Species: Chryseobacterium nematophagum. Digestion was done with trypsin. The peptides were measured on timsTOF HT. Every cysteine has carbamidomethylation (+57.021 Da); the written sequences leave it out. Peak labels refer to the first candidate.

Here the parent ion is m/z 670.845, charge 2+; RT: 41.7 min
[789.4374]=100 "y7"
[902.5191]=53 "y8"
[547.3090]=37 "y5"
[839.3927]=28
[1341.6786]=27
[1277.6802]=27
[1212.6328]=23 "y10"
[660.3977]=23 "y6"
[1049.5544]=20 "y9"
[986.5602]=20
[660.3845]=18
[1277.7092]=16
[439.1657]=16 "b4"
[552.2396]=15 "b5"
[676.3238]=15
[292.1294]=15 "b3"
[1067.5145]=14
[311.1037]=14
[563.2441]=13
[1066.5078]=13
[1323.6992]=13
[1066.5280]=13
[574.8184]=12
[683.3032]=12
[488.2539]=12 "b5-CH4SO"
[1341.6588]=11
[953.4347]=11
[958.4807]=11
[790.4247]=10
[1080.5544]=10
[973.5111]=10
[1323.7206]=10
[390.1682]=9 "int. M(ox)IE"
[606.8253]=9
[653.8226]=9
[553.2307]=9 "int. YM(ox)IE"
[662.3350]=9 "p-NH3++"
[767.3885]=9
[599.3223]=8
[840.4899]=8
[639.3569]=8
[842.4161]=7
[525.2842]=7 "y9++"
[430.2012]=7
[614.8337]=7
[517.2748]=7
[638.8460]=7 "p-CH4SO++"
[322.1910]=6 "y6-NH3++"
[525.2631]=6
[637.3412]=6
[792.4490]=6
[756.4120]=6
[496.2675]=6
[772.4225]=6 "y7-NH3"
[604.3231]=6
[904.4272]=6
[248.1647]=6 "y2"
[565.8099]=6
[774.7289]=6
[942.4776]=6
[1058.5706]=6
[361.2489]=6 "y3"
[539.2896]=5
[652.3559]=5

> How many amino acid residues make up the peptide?
It has 12 residues.

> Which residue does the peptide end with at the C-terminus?
It is lysine (K).

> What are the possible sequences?
GAYM(ox)IEIGEITK
Confidence: almost certain, 99%